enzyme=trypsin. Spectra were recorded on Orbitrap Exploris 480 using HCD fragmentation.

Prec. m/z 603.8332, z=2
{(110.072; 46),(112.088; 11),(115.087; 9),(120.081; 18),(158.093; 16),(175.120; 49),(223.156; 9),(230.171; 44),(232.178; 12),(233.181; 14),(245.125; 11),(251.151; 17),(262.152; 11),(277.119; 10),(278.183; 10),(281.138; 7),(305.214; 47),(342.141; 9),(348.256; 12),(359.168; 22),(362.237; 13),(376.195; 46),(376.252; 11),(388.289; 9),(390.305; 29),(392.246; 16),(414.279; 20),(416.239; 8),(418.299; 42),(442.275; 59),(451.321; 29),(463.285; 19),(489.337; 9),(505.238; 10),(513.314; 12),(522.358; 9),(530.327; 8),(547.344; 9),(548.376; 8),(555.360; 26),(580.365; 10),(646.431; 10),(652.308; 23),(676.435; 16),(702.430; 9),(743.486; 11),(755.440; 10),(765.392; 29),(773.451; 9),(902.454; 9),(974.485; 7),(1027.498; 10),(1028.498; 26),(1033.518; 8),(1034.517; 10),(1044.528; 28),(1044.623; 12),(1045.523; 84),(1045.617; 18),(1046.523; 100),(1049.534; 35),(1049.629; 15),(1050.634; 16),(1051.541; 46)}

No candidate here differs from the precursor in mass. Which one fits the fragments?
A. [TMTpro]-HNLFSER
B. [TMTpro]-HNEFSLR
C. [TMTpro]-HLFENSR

The answer is [TMTpro]-HLFENSR, option C. b and y ions matched to peaks: 3 for A, 3 for B and 10 for C.

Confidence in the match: 99%
Peak annotations:
442.275 → b1
175.120 → y1
305.214 → intact tag
110.072 → immonium H
376.195 → y3
765.392 → y6
555.360 → b2
652.308 → y5
359.168 → y3-NH3
414.279 → a1
120.081 → immonium F
158.093 → y1-NH3
262.152 → y2
245.125 → y2-NH3
112.088 → immonium R-NH3
505.238 → y4
702.430 → b3
416.239 → b4^2